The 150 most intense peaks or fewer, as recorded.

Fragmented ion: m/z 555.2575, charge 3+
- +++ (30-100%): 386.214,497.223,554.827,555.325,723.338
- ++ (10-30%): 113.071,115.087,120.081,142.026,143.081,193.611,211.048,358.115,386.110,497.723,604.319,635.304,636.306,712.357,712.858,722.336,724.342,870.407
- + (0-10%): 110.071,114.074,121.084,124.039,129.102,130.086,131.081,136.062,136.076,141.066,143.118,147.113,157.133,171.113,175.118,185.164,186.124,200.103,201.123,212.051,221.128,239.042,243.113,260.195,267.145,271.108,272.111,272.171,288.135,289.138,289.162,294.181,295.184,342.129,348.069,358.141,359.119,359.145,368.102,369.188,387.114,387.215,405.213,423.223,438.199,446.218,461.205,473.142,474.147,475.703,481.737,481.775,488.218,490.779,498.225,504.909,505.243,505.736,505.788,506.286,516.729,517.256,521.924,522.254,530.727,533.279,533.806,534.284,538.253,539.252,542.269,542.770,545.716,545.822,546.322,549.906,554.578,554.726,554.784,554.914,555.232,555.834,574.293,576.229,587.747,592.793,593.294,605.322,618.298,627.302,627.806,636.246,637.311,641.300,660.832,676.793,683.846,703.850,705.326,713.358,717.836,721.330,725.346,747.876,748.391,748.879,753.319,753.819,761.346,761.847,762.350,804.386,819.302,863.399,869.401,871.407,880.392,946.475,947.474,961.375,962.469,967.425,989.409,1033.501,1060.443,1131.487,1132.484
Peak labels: 175.118 (y1 +R) | 289.162 (y3 +GG) | 386.214 (y4 +P) | 193.611 (y4^2+) | 533.279 (y5 +F) | 267.145 (y5^2+) | 604.319 (y6 +A) | 946.475 (y10) | 542.269 (y11^2+ +H) | 592.793 (y12^2+ +T) | 761.346 (y15^2+ +GLS(ph)) | 143.081 (b2 +AA) | 200.103 (b3 +G) | 961.375 (b10) | 1060.443 (b11 +V) | 530.727 (b11^2+) | 1131.487 (b12 +A) | 369.188 (y4-17) | 627.302 (y13-98^2+) | 683.846 (y14-98^2+) | 712.357 (y15-98^2+) | 747.876 (y16-98^2+) | 863.399 (b10-98) | 962.469 (b11-98) | 481.737 (b11-98^2+) | 1033.501 (b12-98) | 517.256 (b12-98^2+) | 115.087 (a2) | 110.071 (Imm-H) | 120.081 (Imm-F) | 121.084 (Imm-F M+1) | 387.215 (y4 M+1) | 534.284 (y5 M+1) | 542.770 (y11^2+ M+1) | 593.294 (y12^2+ M+1) | 605.322 (y6 M+1) | 627.806 (y13-98^2+ M+1) | 712.858 (y15-98^2+ M+1) | 713.358 (y15-98^2+ M+2) | 761.847 (y15^2+ M+1) | 762.350 (y15^2+ M+2) | 947.474 (y10 M+1) | 1132.484 (b12 M+1)
Candidate peptides:
* AAGLS(ph)THGGEVAFPGGR, probability 0.90
* AAGLST(ph)HGGEVAFPGGR, probability 0.10
Localization is not certain.
PTMs: phosphorylation on S5
Calculated monoisotopic mass: 1662.7515 Da
Precursor error: -0.5 ppm
Intensity explained: 28%
Backbone bonds with an ion: 11 of 16
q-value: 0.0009
Organism: Pseudomonas aeruginosa
Order taken from the database: L4-S5, G8-E10

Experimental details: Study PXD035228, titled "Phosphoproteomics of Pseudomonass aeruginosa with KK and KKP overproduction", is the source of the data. Sample source (organism): Pseudomonas aeruginosa PAO1. Sample details: strain: PAO1; genotype: overexpression of pfkA-pfkB-pfpC (KKP) from pHERD20T; treatment: L-arabinose induction; medium: LB with ampicillin. Peptides were generated by digestion with trypsin. Setup: Q Exactive HF, HCD.